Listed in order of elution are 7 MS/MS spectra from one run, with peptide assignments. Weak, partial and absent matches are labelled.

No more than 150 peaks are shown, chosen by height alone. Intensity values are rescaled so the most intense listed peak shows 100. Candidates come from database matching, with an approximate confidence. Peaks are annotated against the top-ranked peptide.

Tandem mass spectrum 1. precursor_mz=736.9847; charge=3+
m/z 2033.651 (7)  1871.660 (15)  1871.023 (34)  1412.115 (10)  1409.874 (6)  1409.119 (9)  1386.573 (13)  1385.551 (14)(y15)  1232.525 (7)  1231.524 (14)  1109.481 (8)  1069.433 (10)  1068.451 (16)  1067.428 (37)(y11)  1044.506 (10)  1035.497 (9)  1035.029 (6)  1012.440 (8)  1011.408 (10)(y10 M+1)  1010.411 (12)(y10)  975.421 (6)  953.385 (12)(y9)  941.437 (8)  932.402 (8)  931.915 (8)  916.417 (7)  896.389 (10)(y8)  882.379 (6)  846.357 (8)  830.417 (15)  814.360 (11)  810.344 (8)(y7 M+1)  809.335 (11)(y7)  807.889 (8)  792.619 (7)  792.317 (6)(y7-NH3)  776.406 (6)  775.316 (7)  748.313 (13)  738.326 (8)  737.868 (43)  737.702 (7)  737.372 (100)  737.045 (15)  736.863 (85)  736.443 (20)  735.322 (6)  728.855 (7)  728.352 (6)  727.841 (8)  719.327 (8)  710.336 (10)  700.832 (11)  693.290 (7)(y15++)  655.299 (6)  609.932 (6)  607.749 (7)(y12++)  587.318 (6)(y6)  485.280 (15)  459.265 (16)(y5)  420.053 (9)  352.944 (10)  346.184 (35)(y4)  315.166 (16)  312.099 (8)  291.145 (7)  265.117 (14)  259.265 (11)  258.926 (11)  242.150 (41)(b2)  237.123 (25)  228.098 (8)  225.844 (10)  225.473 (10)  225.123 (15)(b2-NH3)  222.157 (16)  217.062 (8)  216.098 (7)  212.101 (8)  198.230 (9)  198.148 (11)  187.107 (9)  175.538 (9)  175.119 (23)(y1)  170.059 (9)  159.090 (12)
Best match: LQSSSASYGGGFGGGSC(cys)QLGGGR
Reliability: strong

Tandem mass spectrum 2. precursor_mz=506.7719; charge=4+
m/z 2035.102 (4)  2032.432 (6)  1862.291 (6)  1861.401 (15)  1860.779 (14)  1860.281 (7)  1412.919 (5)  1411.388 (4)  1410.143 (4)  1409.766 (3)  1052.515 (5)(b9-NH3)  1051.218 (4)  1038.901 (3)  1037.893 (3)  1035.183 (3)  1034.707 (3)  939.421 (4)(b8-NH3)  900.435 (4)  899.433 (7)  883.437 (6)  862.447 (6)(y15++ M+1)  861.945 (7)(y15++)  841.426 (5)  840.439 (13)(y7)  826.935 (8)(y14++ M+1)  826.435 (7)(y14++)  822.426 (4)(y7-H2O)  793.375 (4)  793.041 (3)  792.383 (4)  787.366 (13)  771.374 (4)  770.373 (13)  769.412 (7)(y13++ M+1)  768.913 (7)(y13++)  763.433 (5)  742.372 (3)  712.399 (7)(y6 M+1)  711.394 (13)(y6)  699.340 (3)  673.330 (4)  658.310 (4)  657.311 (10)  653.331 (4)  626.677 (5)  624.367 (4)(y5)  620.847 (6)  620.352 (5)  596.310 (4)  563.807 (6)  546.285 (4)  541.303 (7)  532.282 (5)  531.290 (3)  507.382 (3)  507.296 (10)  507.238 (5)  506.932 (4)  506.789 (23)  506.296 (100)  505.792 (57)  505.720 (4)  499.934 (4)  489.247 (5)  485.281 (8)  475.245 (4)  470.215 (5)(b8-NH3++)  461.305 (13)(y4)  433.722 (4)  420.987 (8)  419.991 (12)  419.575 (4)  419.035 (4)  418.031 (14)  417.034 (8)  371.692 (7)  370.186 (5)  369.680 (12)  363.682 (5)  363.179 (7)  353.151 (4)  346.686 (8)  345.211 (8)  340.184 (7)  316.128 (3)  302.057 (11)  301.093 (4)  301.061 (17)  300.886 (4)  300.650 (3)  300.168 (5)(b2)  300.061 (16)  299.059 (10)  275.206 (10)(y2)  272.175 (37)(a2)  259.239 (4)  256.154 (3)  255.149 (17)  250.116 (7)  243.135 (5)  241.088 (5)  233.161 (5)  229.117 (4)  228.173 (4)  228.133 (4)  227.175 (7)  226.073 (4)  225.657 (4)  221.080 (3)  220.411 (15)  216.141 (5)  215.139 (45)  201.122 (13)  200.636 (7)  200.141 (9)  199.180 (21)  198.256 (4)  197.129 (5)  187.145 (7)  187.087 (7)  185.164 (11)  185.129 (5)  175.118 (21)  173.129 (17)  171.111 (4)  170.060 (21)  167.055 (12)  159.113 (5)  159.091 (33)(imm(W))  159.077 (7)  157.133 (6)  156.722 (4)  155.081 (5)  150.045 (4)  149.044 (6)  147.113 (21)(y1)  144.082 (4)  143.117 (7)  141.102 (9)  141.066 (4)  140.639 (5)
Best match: WIADGQRELIESYSVKK via the M+2 peak
Reliability: very strong

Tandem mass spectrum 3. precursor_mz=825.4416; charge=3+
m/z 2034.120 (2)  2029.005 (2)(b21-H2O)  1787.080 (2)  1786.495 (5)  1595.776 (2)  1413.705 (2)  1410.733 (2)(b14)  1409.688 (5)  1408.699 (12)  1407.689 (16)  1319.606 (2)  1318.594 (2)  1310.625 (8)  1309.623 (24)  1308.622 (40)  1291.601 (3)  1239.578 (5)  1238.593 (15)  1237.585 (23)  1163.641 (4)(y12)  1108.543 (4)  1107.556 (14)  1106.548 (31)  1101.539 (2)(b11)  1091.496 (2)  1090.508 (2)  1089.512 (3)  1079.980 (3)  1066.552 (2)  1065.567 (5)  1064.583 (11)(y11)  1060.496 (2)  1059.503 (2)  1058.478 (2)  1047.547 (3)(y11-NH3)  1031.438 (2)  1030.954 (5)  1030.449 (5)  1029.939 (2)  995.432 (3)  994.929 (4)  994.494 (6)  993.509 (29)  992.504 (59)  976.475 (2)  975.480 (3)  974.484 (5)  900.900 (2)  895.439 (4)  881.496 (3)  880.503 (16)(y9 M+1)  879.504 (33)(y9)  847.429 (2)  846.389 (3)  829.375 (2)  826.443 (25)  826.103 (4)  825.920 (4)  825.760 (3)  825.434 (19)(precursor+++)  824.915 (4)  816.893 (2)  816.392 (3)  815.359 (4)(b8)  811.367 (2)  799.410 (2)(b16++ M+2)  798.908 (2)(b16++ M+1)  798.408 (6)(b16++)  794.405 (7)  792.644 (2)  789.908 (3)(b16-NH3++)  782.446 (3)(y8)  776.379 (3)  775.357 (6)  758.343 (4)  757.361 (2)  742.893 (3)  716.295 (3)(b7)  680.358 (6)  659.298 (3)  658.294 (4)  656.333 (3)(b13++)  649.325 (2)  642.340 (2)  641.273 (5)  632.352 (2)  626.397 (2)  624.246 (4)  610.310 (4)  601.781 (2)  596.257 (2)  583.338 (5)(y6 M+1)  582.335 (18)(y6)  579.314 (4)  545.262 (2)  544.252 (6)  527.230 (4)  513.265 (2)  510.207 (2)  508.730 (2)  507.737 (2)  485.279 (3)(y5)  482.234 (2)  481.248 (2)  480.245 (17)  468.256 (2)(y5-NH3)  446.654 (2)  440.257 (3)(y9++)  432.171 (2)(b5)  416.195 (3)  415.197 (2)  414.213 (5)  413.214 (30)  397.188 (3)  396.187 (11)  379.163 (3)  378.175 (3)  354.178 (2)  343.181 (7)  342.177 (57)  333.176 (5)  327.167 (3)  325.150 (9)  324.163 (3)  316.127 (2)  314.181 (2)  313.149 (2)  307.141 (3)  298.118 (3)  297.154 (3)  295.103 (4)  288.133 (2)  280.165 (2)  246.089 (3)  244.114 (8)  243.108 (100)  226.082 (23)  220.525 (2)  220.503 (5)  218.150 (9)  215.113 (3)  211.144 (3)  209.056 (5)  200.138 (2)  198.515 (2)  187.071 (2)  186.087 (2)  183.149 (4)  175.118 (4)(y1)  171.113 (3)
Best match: SSGEAFHVGKTPIVGQPSIPGGPVR
Reliability: strong

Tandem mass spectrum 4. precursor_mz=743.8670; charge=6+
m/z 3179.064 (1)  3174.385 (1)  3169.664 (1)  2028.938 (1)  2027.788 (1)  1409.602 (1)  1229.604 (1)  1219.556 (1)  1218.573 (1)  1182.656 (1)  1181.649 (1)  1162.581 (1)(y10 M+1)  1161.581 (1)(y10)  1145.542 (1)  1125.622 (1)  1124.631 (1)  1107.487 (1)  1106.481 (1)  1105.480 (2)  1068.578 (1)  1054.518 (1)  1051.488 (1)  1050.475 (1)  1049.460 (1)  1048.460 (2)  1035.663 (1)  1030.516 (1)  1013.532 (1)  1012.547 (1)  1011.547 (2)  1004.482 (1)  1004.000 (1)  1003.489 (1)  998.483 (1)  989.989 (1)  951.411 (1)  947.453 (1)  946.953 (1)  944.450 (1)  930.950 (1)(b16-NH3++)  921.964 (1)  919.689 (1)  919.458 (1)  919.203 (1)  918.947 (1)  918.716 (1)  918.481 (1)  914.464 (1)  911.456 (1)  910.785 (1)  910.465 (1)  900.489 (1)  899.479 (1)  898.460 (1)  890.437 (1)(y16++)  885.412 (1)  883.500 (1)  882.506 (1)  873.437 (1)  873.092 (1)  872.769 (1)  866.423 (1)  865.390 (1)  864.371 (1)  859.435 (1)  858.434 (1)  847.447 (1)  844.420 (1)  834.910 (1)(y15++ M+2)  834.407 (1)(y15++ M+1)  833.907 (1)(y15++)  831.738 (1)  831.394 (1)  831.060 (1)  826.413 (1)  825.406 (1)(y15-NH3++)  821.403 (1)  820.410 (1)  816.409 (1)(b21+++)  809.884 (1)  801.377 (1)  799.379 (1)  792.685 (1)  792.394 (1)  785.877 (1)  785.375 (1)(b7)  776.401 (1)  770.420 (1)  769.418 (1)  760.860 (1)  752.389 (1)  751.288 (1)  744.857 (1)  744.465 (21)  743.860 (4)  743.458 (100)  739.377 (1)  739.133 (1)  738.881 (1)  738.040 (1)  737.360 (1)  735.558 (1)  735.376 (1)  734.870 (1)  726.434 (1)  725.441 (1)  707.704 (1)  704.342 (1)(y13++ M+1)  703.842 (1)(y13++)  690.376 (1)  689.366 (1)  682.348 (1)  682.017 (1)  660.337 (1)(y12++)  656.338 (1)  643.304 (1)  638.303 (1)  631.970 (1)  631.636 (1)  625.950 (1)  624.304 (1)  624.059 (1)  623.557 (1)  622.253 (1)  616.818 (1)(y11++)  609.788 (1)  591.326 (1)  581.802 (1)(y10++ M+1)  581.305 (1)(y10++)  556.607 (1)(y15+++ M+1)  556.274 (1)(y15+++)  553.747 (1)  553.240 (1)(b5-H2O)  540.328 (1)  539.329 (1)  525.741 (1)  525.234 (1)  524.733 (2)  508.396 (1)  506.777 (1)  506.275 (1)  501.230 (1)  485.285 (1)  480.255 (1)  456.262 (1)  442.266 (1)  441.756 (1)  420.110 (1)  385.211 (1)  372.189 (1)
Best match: N(deam)APWTLTPEFLAEHRIDFVAHDDIPYSSAGSDDVYKHIK via the M+2 peak
Reliability: weak
Also possible: NAPWTLTPEFLAEHRIDFVAHDDIPYSSAGSDDVYKHIK via the M+3 peak, very weak

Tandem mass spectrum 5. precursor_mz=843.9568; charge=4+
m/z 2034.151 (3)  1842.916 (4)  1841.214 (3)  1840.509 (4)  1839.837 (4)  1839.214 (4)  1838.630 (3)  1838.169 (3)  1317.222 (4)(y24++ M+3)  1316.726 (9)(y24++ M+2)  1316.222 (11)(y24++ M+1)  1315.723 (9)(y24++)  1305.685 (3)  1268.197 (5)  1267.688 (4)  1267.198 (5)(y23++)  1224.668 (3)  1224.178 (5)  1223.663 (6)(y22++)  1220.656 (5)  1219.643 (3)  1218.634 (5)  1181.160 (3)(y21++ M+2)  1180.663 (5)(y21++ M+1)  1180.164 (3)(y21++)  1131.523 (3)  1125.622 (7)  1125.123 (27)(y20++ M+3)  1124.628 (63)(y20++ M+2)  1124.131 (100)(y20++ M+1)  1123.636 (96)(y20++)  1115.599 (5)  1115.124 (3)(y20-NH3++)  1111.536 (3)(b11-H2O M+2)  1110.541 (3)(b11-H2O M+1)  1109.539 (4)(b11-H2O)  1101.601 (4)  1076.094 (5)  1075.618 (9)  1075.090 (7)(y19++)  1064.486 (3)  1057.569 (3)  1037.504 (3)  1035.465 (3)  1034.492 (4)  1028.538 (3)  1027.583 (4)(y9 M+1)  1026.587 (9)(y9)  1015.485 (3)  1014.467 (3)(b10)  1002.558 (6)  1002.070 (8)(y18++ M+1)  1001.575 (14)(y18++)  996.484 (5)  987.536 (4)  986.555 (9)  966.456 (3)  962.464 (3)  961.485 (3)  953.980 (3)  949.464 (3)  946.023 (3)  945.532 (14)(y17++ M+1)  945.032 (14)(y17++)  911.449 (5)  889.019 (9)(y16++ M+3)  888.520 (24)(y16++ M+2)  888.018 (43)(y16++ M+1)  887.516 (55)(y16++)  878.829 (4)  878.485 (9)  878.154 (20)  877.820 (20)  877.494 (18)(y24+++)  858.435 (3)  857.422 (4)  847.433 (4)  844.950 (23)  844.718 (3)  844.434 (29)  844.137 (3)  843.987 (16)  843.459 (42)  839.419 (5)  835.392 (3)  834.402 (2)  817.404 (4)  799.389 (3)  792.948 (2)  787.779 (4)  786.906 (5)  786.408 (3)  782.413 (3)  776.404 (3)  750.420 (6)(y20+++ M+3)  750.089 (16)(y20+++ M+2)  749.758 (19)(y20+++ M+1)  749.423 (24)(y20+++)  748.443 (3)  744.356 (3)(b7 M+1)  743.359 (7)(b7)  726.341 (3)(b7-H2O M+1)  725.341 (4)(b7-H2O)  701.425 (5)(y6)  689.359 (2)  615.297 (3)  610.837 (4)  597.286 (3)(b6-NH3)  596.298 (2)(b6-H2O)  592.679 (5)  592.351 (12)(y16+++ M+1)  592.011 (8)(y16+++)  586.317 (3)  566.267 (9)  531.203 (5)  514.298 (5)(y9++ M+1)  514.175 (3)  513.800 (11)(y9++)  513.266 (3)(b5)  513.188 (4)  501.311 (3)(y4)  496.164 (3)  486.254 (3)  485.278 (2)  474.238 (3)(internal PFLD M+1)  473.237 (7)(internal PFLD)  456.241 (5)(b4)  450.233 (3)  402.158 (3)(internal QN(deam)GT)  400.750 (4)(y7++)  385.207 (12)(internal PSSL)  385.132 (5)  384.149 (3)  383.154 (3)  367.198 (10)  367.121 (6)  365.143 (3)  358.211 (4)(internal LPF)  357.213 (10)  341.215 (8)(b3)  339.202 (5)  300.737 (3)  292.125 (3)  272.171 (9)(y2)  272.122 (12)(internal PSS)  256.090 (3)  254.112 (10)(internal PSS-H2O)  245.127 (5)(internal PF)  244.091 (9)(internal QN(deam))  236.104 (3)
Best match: LVQN(deam)GTEPSSLPFLDPNARPLVPEVSIKTPR
Reliability: strong

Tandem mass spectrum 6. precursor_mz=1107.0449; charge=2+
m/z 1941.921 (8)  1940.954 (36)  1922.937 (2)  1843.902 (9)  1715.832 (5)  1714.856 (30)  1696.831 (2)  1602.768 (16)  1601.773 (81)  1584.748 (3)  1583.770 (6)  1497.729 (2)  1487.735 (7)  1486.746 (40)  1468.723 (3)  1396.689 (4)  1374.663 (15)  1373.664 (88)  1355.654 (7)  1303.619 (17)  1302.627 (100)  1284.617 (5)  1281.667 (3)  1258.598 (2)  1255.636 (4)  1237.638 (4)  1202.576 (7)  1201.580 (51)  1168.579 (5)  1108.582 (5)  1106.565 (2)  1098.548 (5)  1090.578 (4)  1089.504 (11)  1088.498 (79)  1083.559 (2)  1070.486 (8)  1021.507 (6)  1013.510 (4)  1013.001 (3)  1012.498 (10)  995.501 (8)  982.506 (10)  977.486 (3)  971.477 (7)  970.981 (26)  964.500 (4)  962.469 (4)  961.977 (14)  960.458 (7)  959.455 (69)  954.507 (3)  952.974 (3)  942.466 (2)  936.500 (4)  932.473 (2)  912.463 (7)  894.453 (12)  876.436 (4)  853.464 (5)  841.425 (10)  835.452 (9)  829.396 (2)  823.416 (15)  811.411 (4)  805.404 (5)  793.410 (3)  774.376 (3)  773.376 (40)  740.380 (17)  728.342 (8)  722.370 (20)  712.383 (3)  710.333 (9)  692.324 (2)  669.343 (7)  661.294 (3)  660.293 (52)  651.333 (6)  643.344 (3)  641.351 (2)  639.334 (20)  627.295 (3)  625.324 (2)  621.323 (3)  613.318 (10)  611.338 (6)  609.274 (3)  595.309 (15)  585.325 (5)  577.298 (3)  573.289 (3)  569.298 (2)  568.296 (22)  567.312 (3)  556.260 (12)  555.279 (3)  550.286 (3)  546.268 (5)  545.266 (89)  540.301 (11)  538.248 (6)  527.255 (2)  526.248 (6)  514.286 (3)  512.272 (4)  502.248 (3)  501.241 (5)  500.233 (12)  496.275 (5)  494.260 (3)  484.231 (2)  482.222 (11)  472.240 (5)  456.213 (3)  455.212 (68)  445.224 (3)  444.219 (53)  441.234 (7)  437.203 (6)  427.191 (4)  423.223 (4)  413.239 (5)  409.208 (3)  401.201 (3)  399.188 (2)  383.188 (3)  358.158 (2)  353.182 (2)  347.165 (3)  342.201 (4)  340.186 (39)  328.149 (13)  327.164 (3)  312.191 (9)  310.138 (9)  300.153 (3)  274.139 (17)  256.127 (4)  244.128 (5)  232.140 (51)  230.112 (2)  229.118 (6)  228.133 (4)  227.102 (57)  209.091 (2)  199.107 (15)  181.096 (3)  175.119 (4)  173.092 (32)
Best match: no reliable match

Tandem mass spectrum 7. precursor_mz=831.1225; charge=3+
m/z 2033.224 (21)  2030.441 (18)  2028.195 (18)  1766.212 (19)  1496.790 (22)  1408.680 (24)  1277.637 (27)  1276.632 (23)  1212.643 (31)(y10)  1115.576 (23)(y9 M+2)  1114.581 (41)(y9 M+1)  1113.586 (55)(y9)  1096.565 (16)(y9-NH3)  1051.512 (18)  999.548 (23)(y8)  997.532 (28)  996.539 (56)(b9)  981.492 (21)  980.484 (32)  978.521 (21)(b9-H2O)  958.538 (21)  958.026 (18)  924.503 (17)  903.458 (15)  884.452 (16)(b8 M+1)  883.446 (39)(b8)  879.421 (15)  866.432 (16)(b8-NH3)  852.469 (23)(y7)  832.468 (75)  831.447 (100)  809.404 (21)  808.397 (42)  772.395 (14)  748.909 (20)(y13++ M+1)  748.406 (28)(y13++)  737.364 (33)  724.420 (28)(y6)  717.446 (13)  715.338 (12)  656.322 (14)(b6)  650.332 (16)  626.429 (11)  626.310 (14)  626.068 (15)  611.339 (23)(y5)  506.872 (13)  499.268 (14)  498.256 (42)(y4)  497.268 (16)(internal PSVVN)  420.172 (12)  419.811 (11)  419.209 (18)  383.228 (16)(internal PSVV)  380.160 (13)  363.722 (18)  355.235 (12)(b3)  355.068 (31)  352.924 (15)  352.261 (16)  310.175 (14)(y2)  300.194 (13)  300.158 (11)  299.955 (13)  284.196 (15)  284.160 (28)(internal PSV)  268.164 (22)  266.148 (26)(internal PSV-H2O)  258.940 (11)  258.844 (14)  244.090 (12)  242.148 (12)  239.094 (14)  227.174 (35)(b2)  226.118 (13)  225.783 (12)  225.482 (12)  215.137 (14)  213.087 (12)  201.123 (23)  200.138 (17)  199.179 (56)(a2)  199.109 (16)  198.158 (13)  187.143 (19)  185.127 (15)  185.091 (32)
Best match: LLQDQ(deam)GLNIPSVVNFQIISTYK
Reliability: moderate
Also possible: LLQ(deam)DQGLNIPSVVNFQIISTYK, very weak; LLQDQGLN(deam)IPSVVNFQIISTYK, very weak

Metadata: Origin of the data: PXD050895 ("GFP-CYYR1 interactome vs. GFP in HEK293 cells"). Species of origin: Homo sapiens. The peptides result from digestion with trypsin. Spectra from Q Exactive HF-X, fragmentation method HCD.